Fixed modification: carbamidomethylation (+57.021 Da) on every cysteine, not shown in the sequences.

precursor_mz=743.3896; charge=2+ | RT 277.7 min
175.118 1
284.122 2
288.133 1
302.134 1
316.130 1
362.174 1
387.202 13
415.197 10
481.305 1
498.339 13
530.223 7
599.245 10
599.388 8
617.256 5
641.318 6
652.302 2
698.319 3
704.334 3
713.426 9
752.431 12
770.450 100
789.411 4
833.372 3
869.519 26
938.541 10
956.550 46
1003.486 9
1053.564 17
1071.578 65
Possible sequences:
1) [Gln->pyro-Glu]-QGFVDSVGNTPLIR	99%
Monoisotopic mass: 1484.7623 Da
Precursor mass error: +1.6 ppm
Explained intensity: 89%
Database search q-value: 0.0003
Protein match: Cysteine synthase 1 (LOC112292369, A9TXJ4)
Protein positions: 62-75
Precursor neutral mass: 1484.765 Da
Order taken from the database: Q1-F3, P11-I13
Peak identities: y1 at 175.118; y4 at 498.339; y5 at 599.388; y6 at 713.426; y7 at 770.450; y8 at 869.519; y9 at 956.550; y10 at 1071.578; b3 at 316.130; b4 at 415.197; b5 at 530.223; b6 at 617.256; y9-H2O at 938.541; y10-H2O at 1053.564; b6-H2O at 599.245; b7-H2O at 698.319; a3 at 288.133; a4 at 387.202; internal-VDS-H2O at 284.122; internal-VDS at 302.134

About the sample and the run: The material is from Physcomitrium patens. Proteins were proteolysed with trypsin. Tandem mass spectra were obtained on LTQ Orbitrap Velos.